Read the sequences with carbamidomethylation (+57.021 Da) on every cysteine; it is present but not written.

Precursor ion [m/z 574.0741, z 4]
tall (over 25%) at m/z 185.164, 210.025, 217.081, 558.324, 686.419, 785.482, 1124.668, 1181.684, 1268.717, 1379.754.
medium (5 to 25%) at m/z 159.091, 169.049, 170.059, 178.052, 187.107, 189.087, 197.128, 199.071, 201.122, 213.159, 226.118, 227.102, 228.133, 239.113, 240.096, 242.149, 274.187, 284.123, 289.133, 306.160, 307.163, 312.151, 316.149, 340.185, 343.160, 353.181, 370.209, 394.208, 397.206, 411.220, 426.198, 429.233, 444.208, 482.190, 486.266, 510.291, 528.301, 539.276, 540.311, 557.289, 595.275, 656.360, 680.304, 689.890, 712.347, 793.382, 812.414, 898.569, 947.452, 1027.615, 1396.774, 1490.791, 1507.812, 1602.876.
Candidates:
  VLSEVQLQQSGPELVKPGASVK - 99%
PTMs: none
Formula: C101H173N27O33
Error: -0.7 ppm
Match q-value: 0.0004
Neutral mass: 2292.267 Da
Specificity: one end was not made by the enzyme
Stretches of unproven order: V1-L2, S3-E4, L7-Q8, P17-K22
Labelled peaks: 558.324 is y6, 185.164 is a2, 1268.717 is y13, 1181.684 is y12, 686.419 is y7, 1379.754 is y14-NH3, 1124.668 is y11, 785.482 is y8, 217.081 is SE internal, 898.569 is y9, 1507.812 is y15-NH3, 429.233 is b4, 228.133 is VQ internal, 213.159 is b2, 411.220 is b4-H2O, 227.102 is PE internal, 316.149 is SEV internal, 656.360 is b6, 242.149 is QL internal, 284.123 is GPE internal, 340.185 is PEL internal, 689.890 is y14-H2O 2+, 528.301 is b5, 187.107 is SV internal, 189.087 is SE-CO internal, 540.311 is y6-H2O, 510.291 is b5-H2O, 226.118 is PGA internal, 1396.774 is y14, 199.071 is SE-H2O internal, 1490.791 is b14-H2O, 1027.615 is y10, 397.206 is GPEL internal, 370.209 is QLQ internal, 444.208 is SEVQ internal, 201.122 is LS internal

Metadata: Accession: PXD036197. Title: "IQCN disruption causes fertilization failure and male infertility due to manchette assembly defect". The sample under study is from Mus musculus. The sample: strain: C57BL/6J; material: testis; time: 8 weeks of age; extract: calmodulin immunoprecipitation eluate. Protein cleavage by trypsin. These spectra were measured on Q Exactive HF. Fragment peaks have been charge-reduced to 1+ wherever their charge could be determined.